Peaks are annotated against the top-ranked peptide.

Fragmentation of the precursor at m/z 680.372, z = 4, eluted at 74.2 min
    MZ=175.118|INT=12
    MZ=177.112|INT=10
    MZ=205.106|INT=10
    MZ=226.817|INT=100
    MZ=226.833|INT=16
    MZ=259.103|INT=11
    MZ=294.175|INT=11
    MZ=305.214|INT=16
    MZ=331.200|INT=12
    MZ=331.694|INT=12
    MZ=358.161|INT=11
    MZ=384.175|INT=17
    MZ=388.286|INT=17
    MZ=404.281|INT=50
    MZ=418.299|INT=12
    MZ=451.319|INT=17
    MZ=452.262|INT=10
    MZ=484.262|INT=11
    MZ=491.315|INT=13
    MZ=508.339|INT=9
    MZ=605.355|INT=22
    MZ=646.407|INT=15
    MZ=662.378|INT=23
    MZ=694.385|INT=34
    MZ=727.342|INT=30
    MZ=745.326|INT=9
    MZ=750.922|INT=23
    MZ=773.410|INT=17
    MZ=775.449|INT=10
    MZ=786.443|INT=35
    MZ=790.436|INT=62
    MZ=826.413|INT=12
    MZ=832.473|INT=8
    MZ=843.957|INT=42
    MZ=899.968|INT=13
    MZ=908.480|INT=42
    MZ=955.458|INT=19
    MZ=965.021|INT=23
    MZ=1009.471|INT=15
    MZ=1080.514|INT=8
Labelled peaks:
mz,ion
175.118,y1
484.262,y4
205.106,y5^3
727.342,y6
826.413,y7
955.458,y8
694.385,y9^2
750.922,y10^2
786.443,y11^2
843.957,y12^2
908.480,y13^2
965.021,y14^2
404.281,b1
491.315,b2
605.355,b3
662.378,b4
790.436,b5
899.968,y13-17^2
773.410,b5-17
259.103,int. SNG
358.161,int. LED
305.214,cleaved tag
Peptide call: (tmtpro)-VSNGQLEDALK(tmtpro)EVNEATHR 99%
Formula: C103[13C]14H194N30[15N]4O39
Theoretical neutral mass: 2717.4594 Da
Precursor neutral mass: 2717.459 Da
Stretches of unproven order: A16-H18

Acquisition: For digestion, trypsin was used. Instrument of acquisition: Orbitrap Fusion Lumos.